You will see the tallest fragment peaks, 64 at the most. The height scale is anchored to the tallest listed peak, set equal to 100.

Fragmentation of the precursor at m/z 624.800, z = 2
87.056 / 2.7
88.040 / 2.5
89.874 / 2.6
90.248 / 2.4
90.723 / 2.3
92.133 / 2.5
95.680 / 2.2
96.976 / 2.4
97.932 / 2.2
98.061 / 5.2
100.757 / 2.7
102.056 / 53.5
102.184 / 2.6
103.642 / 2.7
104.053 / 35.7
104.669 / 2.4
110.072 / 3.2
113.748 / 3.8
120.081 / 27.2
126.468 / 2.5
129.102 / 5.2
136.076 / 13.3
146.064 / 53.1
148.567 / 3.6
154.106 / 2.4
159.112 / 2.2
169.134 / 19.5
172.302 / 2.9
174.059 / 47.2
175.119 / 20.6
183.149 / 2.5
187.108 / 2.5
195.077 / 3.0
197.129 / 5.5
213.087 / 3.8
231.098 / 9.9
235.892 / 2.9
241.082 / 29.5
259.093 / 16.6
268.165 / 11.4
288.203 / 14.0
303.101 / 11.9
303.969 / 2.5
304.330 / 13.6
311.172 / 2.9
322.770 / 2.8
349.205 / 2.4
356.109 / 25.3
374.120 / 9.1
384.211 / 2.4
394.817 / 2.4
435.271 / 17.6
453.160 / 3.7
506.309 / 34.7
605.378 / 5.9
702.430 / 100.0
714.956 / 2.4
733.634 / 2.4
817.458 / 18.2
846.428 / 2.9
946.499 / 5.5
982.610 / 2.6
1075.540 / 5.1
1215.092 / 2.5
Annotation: 88.04 = immonium D, 102.06 = immonium E, 104.05 = immonium M, 120.08 = immonium F, 146.06 = a1, 169.13 = int PV-28, 174.06 = b1, 175.12 = y1, 197.13 = int PV, 213.09 = int DP, 231.10 = int EE-28, 241.08 = int EE-18, 259.09 = int EE, 268.17 = int PVA, 288.20 = y2, 303.10 = b2, 356.11 = int EED-18, 374.12 = int EED, 435.27 = y3, 506.31 = y4, 605.38 = y5, 702.43 = y6, 817.46 = y7, 946.50 = y8, 1075.54 = y9
What it could be: {"(+42.01)-MEEDPVAFLR": "99%"}
PTMs: acetylation on the N-terminus | Theoretical neutral mass: 1247.5856 Da | Share of listed intensity explained: 82% | Backbone bonds with an ion: 9 of 9 | Measured neutral mass: 1247.585 Da

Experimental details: Protease for the digest: trypsin. The instrument used was Q Exactive.